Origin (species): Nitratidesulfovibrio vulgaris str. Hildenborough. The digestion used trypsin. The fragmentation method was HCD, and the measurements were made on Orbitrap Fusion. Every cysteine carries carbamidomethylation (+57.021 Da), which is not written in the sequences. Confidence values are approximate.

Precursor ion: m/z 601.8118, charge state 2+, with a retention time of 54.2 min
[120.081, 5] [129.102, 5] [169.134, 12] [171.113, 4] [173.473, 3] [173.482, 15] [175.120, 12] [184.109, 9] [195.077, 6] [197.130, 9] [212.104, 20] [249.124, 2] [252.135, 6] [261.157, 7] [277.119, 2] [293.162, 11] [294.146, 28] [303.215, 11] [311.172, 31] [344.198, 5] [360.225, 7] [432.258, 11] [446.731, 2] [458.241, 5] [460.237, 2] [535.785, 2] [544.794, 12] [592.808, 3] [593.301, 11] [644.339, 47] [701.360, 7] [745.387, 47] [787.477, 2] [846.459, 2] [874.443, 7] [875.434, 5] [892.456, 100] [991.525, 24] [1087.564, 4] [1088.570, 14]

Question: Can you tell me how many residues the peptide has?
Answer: Peptide length = 10 residues.

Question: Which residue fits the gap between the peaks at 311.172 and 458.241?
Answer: The two peaks differ by 147.069; this matches phenylalanine (F), residue mass 147.068.

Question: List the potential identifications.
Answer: NPVFTPDEKR (99%)

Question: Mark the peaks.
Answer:
| m/z | ion |
|---|---|
| 120.081 | immonium F |
| 169.134 | internal PV-CO |
| 175.120 | y1+ |
| 184.109 | a2+ |
| 195.077 | b2-NH3+ |
| 197.130 | internal PV |
| 212.104 | b2+ |
| 249.124 | internal FT |
| 293.162 | b3-H2O+ |
| 294.146 | b3-NH3+ |
| 303.215 | y2+ |
| 311.172 | b3+ |
| 344.198 | internal PVF |
| 432.258 | y3+ |
| 446.731 | y7++ |
| 458.241 | b4+ |
| 535.785 | y9-H2O++ |
| 544.794 | y9++ |
| 592.808 | p-H2O++ |
| 593.301 | p-NH3++ |
| 644.339 | y5+ |
| 745.387 | y6+ |
| 874.443 | y7-H2O+ |
| 875.434 | y7-NH3+ |
| 892.456 | y7+ |
| 991.525 | y8+ |
| 1088.570 | y9+ |

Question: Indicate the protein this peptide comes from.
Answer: ATP synthase subunit delta (atpH, Q72E01), residues 52 to 61.